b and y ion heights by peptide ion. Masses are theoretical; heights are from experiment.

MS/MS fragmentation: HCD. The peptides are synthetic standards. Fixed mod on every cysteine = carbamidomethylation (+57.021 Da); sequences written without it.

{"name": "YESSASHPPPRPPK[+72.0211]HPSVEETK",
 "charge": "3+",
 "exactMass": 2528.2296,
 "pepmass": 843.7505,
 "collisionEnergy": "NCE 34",
 "mz_values": [884.473,789.399,835.947,248.160,762.305,293.113,147.113,953.003,1573.833,1119.069,996.518,1320.679,506.246,870.926,1141.545,1075.553,660.843,377.203,1670.886,1012.503,1032.037],
 "intensity_values": [999,300,255,196,188,143,122,99,94,88,85,77,76,70,67,57,57,51,50,46,46],
 "annotation": ["y15++","y7+","y14++","y2+","b7+","b2+","y1+","y16++","y13+","y20++","y17++","y11+","y4+","b15++","b20++","y19++","y11++","y3+","y14+","b18++","y18++"]}

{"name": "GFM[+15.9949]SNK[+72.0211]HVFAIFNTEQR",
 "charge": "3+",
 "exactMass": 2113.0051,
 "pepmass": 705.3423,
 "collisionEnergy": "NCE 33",
 "mz_values": [794.379,1125.569,978.500,647.311,907.463,303.178,1224.637,205.097,533.268,175.119,955.465,1207.556,881.947,1361.696,432.220,352.133,989.451,1136.519,838.431,1320.641,681.352,267.138,781.410,604.282],
 "intensity_values": [999,751,480,446,402,271,271,232,217,215,192,168,150,123,104,80,77,61,52,50,45,45,41,38],
 "annotation": ["y6+","y9+","y8+","y5+","y7+","y2+","y10+","b2+","y4+","y1+","y15++","b10+","y14++","y11+","y3+","b3+","b8+","b9+","y13++","b11+","y11++","y4++","y12++","b10++"]}

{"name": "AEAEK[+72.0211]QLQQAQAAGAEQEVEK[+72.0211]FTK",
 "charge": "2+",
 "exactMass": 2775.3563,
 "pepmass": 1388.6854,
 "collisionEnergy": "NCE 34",
 "mz_values": [724.388,595.345,1337.658,395.229,201.087,729.341,842.425,1479.733,1408.695,601.283,952.499,823.456,401.167,248.160,970.484,1080.557,1280.637,272.124,1209.600,1678.828,1098.543,147.113],
 "intensity_values": [999,865,795,613,591,567,566,505,465,448,432,402,331,317,292,274,260,253,232,211,178,113],
 "annotation": ["y5+","y4+","y11+","y3+","b2+","b6+","b7+","y13+","y12+","b5+","y7+","y6+","b4+","y2+","b8+","y8+","y10+","b3+","y9+","y15+","b9+","y1+"]}